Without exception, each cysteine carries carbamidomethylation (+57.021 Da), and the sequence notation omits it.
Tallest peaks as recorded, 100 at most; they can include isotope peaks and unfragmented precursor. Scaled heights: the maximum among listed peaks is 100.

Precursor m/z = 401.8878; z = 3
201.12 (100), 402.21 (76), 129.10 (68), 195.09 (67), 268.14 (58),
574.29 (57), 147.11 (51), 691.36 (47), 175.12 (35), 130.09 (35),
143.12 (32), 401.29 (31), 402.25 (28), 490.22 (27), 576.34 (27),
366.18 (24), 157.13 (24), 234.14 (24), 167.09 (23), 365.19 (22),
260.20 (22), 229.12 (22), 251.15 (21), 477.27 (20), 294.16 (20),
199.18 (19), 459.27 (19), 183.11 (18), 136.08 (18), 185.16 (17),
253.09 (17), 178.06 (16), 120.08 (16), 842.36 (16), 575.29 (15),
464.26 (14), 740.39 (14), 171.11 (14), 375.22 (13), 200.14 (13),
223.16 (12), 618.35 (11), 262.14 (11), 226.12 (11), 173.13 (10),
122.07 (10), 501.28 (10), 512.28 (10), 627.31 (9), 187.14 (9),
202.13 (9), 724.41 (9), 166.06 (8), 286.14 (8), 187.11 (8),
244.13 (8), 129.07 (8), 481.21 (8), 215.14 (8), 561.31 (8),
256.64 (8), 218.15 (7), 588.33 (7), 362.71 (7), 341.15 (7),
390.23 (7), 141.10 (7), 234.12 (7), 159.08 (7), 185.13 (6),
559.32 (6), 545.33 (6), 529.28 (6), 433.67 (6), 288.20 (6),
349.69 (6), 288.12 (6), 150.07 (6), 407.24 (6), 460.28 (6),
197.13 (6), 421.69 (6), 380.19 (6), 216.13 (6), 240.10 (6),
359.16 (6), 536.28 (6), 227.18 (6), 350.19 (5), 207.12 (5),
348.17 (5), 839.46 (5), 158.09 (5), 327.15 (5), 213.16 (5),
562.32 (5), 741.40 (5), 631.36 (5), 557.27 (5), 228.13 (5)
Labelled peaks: y1-H2O+ (129.10); b2+ (195.09); y1+ (147.11); y1-NH3+ (130.09); int(IDH) (366.18); a2+ (167.09); b4+ (365.19); b3+ (294.16); b5+ (464.26); y6+ (740.39); y3+ (375.22); y2+ (262.14); y4+ (512.28); y5+ (627.31); y2-H2O+ (244.13); int(DHID) (481.21); y4++ (256.64); b10++ (529.28); int(HVAV) (407.24); y7+ (839.46); y6+ iso1 (741.40)
Peptide candidates:
1. GHVAVIDHIDK - very high
PTMs: none | Calculated mass: 1202.6408 Da | Precursor mass error: +0.7 ppm | Explained intensity: 26% | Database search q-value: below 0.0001 | Observed mass: 1202.642 Da | Residues the ladder does not order: G1-H2

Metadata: Fecal microbes isolated by differential centrifugation; triflic acid protein extraction, reduction, alkylation, trypsin digestion (or FP-probe streptavidin enrichment); C18 desalting; 4 h nano C18 gradient; Orbitrap Fusion DDA, MS1 120K, MS2 30K. Experimental condition: organism: human gut microbiota; material: fecal microbes (stool). Protein cleavage by trypsin. The mass spectrometer used was Orbitrap Fusion, with HCD as the fragmentation method.